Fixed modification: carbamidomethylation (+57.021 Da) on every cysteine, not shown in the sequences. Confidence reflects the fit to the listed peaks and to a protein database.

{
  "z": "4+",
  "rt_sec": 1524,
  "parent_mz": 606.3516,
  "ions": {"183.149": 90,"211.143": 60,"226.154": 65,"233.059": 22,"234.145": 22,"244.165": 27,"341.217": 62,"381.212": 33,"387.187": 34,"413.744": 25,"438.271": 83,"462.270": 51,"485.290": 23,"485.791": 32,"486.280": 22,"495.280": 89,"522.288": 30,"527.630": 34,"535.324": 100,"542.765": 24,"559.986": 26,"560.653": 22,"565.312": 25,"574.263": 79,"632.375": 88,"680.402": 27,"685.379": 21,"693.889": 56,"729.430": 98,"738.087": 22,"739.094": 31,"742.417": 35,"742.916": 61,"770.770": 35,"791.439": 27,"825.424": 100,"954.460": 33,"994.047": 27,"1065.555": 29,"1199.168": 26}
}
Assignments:
ion	m/z
a2	183.149
b2	211.143
y2-H2O	226.154
y2	244.165
y3	341.217
int KEE	387.187
y8^2+	413.744
y4	438.271
y9^2+	462.270
y5	535.324
y6	632.375
y7	729.430
y20^3+	738.087
y18^2+	994.047
ID: LPPKPKEEIKPNQPPPPPPPPK
Confidence in the match: good
Modifications: none
Molecular formula: C115H184N28O29
Monoisotopic mass: 2421.3784 Da
Intensity explained: 46%
Cleavages seen: 10 of 21
From protein: TonB family protein (Fjoh_0490, A5FMP1)
Location: 78-99
Observed mass: 2421.377 Da

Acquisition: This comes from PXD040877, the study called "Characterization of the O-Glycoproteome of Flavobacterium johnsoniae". The sample was taken from Flavobacterium johnsoniae UW101. The sample: strain: UW101; extract: SDS-PAGE gel bands, trypsin digest. Digestion was done with trypsin. Measurements were performed with Orbitrap Fusion Lumos as the instrument.